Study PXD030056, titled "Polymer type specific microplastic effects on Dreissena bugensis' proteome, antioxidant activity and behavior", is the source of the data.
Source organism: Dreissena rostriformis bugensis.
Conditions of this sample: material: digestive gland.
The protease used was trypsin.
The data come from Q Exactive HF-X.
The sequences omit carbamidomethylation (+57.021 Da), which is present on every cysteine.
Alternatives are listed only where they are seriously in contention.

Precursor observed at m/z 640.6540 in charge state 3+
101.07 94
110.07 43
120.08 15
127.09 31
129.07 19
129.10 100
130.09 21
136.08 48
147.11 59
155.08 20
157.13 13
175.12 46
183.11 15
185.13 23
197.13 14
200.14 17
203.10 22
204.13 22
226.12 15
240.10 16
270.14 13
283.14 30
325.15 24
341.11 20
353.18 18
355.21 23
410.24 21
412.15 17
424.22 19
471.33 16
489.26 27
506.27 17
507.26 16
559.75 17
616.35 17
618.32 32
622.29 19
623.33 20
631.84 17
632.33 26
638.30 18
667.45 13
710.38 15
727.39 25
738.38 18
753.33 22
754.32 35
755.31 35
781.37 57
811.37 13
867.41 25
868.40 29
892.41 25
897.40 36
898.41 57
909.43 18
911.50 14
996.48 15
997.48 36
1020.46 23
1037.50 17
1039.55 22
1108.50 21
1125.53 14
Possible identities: {"QGVKENVQQQYEDNIK": "90%"}
Molecular formula: C81H130N24O30
Calculated monoisotopic mass: 1918.9385 Da
Mass error: +0.9 ppm
Explained intensity: 33%
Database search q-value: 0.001
Precursor neutral mass: 1918.940 Da
Annotation:
| m/z | ion |
|---|---|
| 101.07 | a1 |
| 129.10 | y1-H2O |
| 130.09 | y1-NH3 |
| 136.08 | immonium Y |
| 147.11 | y1 |
| 489.26 | y4 |
| 506.27 | b9++ |
| 618.32 | y5 |
| 738.38 | b7-NH3 |
| 781.37 | y6 |
| 892.41 | y7-NH3 |
| 909.43 | y7 |
| 1020.46 | y8-NH3 |
| 1037.50 | y8 |